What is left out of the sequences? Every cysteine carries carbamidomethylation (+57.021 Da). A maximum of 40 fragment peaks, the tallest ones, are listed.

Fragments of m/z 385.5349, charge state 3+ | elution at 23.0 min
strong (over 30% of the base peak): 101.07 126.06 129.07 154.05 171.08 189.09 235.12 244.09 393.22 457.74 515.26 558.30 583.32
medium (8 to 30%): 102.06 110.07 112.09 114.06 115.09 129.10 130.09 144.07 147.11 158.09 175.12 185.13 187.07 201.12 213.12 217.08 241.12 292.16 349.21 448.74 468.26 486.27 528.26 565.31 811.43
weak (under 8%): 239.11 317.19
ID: [+26.0157]-VDEARPNATR
Reliability: moderate, 65%
Neutral mass: 1153.583 Da
Peak identities: immonium E = 102.06; immonium R-NH3 = 112.09; y(1)-NH3 = 158.09; y(1) = 175.12; a(2) = 213.12; b(2) = 241.12; y(7)²⁺ = 393.22; y(8)-H2O²⁺ = 448.74; y(8)²⁺ = 457.74; y(9)²⁺ = 515.26; y(5) = 558.30

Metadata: Source species: Chlorella vulgaris. The study compares protein extraction from the green alga Chlorella vulgaris by classical microwave treatment and by a self-developed spark discharge (plasma), and looks at protein modifications to judge which method is gentler. Proteins were recovered from the supernatant and the pellet, processed either directly after treatment or after 2 h incubation on ice. Sample conditions: material: whole cells; treatment: spark discharge; extract: pellet; time: directly processed. The peptides come from proteins digested with trypsin. Mass spectrometer: Q Exactive. Fragmentation method: HCD.